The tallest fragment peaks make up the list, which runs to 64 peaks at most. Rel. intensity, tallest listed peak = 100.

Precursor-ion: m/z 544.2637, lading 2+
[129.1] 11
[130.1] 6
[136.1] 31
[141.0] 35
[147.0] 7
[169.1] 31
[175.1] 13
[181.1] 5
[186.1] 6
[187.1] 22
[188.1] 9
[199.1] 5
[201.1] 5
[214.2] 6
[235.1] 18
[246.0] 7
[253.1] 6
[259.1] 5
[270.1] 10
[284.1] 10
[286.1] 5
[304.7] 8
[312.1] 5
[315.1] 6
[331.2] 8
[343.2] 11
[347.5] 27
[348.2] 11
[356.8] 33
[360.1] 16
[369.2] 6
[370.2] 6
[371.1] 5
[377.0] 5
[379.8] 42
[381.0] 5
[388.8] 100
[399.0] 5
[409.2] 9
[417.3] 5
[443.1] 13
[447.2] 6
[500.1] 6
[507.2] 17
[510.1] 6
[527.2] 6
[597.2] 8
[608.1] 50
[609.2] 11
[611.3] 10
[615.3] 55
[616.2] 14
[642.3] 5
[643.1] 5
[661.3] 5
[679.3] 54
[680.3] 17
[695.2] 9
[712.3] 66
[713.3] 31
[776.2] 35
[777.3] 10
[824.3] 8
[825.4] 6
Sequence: (-17.03)-QSIPATM(+15.99)NAR
P(correct): 0.99
Other candidates: n/a
Modifications: cyclisation to pyroglutamate on the N-terminus and oxidation on M7
Molecular formula: C44H74N14O16S
Calculated monoisotopic mass: 1086.5128 Da
Mass error: +0.0 ppm
From protein: Tenascin-R (Tnr, Q05546)
Species: Rattus norvegicus
Measured neutral mass: 1086.513 Da
Residues the ladder does not order: Q1-S2
Ion assignments:
[129.1] 11 none
[130.1] 6 none
[136.1] 31 none
[141.0] 35 none
[147.0] 7 none
[169.1] 31 none
[175.1] 13 y1
[181.1] 5 b2-H2O
[186.1] 6 none
[187.1] 22 none
[188.1] 9 none
[199.1] 5 b2
[201.1] 5 none
[214.2] 6 none
[235.1] 18 none
[246.0] 7 y2
[253.1] 6 none
[259.1] 5 none
[270.1] 10 none
[284.1] 10 a3
[286.1] 5 none
[304.7] 8 y5++
[312.1] 5 b3
[315.1] 6 none
[331.2] 8 y6-H2O++
[343.2] 11 none
[347.5] 27 none
[348.2] 11 none
[356.8] 33 none
[360.1] 16 y3
[369.2] 6 none
[370.2] 6 none
[371.1] 5 none
[377.0] 5 none
[379.8] 42 none
[381.0] 5 none
[388.8] 100 y7++
[399.0] 5 none
[409.2] 9 b4
[417.3] 5 none
[443.1] 13 none
[447.2] 6 none
[500.1] 6 none
[507.2] 17 y4
[510.1] 6 none
[527.2] 6 none
[597.2] 8 none
[608.1] 50 y5
[609.2] 11 y5 M+1
[611.3] 10 none
[615.3] 55 none
[616.2] 14 none
[642.3] 5 none
[643.1] 5 none
[661.3] 5 y6-H2O
[679.3] 54 y6
[680.3] 17 y6 M+1
[695.2] 9 none
[712.3] 66 none
[713.3] 31 none
[776.2] 35 y7
[777.3] 10 y7 M+1
[824.3] 8 b8-H2O
[825.4] 6 none

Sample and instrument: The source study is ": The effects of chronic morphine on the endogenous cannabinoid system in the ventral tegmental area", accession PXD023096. The sample material stems from Rattus norvegicus. The peptides were measured on Orbitrap Fusion Lumos. Fragment tolerance: 0.5 m/z.